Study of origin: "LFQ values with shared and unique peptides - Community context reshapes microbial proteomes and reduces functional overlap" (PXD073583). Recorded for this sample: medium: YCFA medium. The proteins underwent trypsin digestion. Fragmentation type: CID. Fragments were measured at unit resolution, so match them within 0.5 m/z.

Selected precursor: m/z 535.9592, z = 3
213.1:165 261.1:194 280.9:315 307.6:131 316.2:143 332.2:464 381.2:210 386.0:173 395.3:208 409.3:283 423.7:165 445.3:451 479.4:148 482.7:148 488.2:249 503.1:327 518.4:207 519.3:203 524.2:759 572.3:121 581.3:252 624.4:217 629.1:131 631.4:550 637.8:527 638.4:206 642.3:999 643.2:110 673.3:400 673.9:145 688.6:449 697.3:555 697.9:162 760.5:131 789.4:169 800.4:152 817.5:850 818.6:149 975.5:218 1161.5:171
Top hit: VLLTNTFGEWLANK, near certain, 99%
Chemical formula: C75H116N18O21; Monoisotopic mass: 1604.8562 Da; Precursor error: -0.3 ppm; Matched intensity: 72%; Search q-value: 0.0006; Protein match: 2,3-bisphosphoglycerate-independent phosphoglycerate mutase (gpmI, A0A1M5QFC0); Residues: 310-323; Protein's organism: Butyrivibrio fibrisolvens; Measured neutral mass: 1604.856 Da
Ion assignments:
213.1 165 b2+
261.1 194 y2+
280.9 315 ?
307.6 131 ?
316.2 143 y5++
332.2 464 y3+
381.2 210 ?
386.0 173 ?
395.3 208 b7++
409.3 283 b4-H2O+ or y7++
423.7 165 b8++
445.3 451 y4+
479.4 148 b9-H2O++
482.7 148 y8++
488.2 249 b9++
503.1 327 ?
518.4 207 ?
519.3 203 ?
524.2 759 ?
572.3 121 b10-H2O++
581.3 252 b10++ or y10-H2O++
624.4 217 b6-H2O+
629.1 131 b11-H2O++
631.4 550 y5+
637.8 527 b11++
638.4 206 ?
642.3 999 b6+
643.2 110 b6+ isotope
673.3 400 b12++
673.9 145 ?
688.6 449 ?
697.3 555 y12++
697.9 162 ?
760.5 131 y6+
789.4 169 b7+
800.4 152 y7-NH3+
817.5 850 y7+
818.6 149 y7+ isotope
975.5 218 b9+
1161.5 171 b10+